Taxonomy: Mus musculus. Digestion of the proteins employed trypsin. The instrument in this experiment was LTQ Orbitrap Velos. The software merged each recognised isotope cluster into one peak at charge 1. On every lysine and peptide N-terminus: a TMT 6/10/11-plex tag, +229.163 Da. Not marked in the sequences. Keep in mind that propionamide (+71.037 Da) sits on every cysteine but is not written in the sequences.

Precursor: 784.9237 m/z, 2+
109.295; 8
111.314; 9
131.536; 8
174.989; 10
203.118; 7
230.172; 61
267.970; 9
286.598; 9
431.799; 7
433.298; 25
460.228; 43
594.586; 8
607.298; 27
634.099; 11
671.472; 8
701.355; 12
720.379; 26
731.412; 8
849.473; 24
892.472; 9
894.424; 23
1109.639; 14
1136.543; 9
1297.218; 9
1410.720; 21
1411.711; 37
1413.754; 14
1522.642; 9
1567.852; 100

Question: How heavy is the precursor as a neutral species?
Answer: 1567.833 Da, where the mass equals 2 times (m/z − 1.00728).

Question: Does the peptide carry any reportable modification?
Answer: No modifications to list.

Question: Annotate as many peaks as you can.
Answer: 433.298 y2 +GK, 849.473 y5 +CLE, 1109.639 y7 +FL, 460.228 b2 +DD, 607.298 b3 +F, 720.379 b4 +L, 894.424 b5 +C, 1136.543 b7 +LE, 230.172 whole tag

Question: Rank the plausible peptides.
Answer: {"DDFLCLEGK": "99%"}